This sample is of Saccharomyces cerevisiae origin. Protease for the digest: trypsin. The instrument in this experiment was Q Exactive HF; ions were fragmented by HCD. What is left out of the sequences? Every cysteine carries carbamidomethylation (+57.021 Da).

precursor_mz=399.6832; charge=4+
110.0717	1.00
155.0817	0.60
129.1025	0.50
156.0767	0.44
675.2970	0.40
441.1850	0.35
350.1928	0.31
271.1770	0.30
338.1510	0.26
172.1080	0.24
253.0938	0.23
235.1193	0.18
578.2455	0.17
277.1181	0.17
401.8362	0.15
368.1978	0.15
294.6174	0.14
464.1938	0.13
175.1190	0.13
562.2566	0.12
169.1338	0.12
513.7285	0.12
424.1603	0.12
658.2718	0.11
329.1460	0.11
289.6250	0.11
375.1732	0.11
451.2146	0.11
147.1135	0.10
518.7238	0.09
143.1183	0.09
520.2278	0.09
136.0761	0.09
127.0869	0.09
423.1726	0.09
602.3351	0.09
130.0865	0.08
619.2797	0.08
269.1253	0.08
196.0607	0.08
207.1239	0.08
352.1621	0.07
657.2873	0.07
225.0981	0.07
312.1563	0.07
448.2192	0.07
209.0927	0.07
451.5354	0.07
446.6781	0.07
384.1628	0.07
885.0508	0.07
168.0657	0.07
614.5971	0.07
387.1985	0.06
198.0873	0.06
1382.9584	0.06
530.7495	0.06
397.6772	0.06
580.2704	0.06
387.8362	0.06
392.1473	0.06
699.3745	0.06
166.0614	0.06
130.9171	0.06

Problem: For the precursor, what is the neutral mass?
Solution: Result 1594.704 Da; calc: (m/z − 1.00728) × 4.

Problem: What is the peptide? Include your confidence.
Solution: GVAMNPVDHPHGGGNH, probability 0.99

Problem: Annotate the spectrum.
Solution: 110.0717 H immonium, 129.1025 a2, 156.0767 y1, 207.1239 HP-CO internal, 235.1193 HP internal, 253.0938 y2-NH3, 289.6250 y6^2, 312.1563 PVD internal, 338.1510 y7^2, 352.1621 VDH internal, 375.1732 y11^3, 384.1628 y4, 424.1603 y5-NH3, 441.1850 y5, 464.1938 y9^2, 513.7285 y10^2, 520.2278 PHGGGN internal, 562.2566 y11^2, 578.2455 y6, 619.2797 y12^2, 658.2718 y7-NH3, 675.2970 y7

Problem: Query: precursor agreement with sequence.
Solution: The calculated m/z is 399.6838, so the error is -1.4 ppm.

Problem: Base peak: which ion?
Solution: m/z 110.0717 = H immonium; the immonium ion of histidine.

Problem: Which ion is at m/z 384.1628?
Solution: The ion at m/z 384.1628 is y4, corresponding to the last 4 residues (GGNH), charge 1+.

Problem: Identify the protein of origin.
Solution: Large ribosomal subunit protein uL2B (RPL2B, P0CX46), residues 201 to 216.